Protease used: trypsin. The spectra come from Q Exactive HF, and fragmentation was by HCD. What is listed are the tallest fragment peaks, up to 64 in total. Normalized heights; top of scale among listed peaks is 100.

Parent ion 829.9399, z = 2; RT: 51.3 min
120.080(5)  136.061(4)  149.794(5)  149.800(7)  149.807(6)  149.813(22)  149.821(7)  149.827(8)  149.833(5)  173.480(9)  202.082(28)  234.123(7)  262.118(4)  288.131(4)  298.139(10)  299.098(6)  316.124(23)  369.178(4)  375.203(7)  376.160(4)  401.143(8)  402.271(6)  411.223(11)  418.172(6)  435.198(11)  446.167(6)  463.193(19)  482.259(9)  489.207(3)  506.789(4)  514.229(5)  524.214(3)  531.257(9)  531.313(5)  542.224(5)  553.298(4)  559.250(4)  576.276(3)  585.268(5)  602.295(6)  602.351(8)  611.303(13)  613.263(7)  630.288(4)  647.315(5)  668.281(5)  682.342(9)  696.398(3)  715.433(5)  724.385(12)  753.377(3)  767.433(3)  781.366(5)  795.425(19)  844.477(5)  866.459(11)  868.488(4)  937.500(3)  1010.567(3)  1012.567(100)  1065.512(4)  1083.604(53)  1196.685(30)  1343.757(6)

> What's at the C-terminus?
It is lysine (K).

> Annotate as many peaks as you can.
402.27 (y4), 531.31 (y5 +E), 602.35 (y6 +A), 715.43 (y7 +I), 844.48 (y8 +E), 1012.57 (y10 +PA), 506.79 (y10++), 1083.60 (y11 +A), 1196.69 (y12 +L), 1343.76 (y13 +F), 202.08 (b2 +SN), 316.12 (b3 +N), 463.19 (b4 +F), 576.28 (b5 +L), 647.32 (b6 +A), 299.10 (b3-NH3), 446.17 (b4-NH3), 559.25 (b5-NH3), 630.29 (b6-NH3), 288.13 (a3), 435.20 (a4), 234.12 (internal NF-CO), 262.12 (internal NF), 298.14 (internal PAE), 369.18 (internal APAE), 375.20 (internal NFL), 376.16 (internal NNF), 411.22 (internal PAEI), 482.26 (internal PAEIA), 611.30 (internal PAEIAE), 120.08 (immonium F)

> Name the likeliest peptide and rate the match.
#1 SNNFLAPAEIAELAAK - 0.99

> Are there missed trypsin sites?
None.